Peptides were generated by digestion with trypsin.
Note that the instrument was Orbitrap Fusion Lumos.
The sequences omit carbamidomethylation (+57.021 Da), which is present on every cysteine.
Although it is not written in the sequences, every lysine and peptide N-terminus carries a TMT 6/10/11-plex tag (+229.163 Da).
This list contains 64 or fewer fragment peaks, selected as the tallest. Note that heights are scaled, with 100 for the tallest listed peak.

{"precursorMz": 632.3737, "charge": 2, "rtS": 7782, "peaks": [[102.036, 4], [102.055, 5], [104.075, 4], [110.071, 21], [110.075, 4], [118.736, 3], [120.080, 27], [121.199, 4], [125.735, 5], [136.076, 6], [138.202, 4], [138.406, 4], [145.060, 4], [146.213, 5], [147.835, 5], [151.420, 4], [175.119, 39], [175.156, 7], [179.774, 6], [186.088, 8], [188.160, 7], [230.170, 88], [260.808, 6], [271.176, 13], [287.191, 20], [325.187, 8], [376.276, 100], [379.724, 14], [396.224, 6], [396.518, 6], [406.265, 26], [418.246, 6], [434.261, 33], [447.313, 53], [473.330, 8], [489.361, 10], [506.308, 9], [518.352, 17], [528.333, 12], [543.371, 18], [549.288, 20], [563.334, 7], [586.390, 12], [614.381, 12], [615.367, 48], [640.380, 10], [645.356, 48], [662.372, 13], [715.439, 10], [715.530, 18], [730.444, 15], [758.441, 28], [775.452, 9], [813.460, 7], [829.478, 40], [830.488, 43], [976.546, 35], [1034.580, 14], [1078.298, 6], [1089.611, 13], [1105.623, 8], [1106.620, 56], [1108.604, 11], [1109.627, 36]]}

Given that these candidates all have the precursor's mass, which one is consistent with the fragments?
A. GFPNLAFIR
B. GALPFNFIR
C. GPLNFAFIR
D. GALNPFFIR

GFPNLAFIR, candidate A. For the b and y ions, the match counts are 9 for A, 6 for B, 7 for C and 5 for D.

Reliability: almost certain, 99%
Assignments: 120.080 is F immonium, 175.119 is y1, 230.170 is whole tag, 271.176 is y2-NH3, 287.191 is b1, 325.187 is internal PNL, 396.224 is internal PNLA, 406.265 is a2, 418.246 is y3-NH3, 434.261 is b2, 506.308 is y4, 645.356 is b4, 730.444 is a5, 758.441 is b5, 813.460 is y7-NH3, 829.478 is b6, 830.488 is y7, 976.546 is b7